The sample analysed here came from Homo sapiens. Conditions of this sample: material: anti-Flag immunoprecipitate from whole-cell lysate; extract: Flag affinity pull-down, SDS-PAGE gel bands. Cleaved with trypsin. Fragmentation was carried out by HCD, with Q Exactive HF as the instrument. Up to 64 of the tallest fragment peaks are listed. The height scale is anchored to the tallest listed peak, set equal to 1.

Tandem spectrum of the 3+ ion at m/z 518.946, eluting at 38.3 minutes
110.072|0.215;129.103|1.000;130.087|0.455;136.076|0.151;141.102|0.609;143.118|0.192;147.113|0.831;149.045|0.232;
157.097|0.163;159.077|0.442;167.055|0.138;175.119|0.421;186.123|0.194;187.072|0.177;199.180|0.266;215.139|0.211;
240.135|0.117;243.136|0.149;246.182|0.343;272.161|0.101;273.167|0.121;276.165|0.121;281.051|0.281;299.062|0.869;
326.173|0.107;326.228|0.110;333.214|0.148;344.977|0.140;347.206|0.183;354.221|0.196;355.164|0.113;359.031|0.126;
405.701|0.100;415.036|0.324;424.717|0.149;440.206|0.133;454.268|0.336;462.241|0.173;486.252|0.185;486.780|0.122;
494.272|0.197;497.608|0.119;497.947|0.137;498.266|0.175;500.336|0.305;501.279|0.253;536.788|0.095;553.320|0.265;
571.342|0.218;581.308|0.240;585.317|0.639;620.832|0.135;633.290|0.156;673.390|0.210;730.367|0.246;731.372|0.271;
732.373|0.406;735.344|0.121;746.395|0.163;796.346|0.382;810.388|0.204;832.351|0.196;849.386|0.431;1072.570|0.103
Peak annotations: 147.113 is y1 +K; 246.182 is y2 +V; 571.342 is y5 +PEV; 1072.570 is y9; 536.788 is y9++; 585.317 is y10++ +P; 620.832 is y11++ +A; 186.123 is b1 +[Carbamidomethyl]-K; 129.103 is y1-H2O; 130.087 is y1-NH3; 553.320 is y10-CH4SO++; 497.608 is parent-CH4SO+++; 497.947 is parent-CH4SO+++ M+1
Likeliest peptide: [Carbamidomethyl]-KEAPPM[Oxidation]EKPEVVK (strong)
Modified residues: carbamidomethylation on the N-terminus and oxidation on M6; Formula: C68H115N17O22S; Calculated monoisotopic mass: 1553.8123 Da; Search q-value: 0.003; From protein: Small ribosomal subunit protein uS19 (RPS15, P62841); Position in protein: 65-77; Species: Homo sapiens; Neutral mass: 1553.816 Da; Stretches of unproven order: P5-K8, P9-V11